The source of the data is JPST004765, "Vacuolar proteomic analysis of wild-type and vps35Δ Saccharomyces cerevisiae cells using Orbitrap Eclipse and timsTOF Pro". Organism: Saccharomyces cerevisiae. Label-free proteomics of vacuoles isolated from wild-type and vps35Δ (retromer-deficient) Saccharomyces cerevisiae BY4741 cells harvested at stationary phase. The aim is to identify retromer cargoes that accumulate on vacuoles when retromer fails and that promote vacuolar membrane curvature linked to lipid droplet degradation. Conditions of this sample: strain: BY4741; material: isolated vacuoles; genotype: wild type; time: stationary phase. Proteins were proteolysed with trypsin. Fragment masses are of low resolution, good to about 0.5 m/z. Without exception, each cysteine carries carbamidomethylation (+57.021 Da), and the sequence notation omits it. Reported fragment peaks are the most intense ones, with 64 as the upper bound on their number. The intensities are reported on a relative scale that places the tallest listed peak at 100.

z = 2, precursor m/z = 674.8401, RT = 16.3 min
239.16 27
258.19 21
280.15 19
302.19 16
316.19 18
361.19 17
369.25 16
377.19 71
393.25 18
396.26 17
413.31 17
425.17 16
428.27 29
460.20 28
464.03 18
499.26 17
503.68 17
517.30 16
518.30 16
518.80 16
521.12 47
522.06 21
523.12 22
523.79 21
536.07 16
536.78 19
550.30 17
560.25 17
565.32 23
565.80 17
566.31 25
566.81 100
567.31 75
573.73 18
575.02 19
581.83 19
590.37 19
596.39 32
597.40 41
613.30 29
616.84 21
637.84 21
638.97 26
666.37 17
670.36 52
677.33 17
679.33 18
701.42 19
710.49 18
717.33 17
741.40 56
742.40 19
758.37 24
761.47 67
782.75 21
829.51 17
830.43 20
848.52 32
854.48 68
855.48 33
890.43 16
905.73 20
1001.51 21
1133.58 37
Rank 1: NKPNSEALYDVV, probability 0.40
Precursor neutral mass: 1347.666 Da
Matched peaks: 566.81 [b10 2+], 590.37 [y5-H2O], 670.36 [b6], 679.33 [y6], 741.40 [b7], 742.40 [b7 iso1], 854.48 [b8], 855.48 [b8 iso1]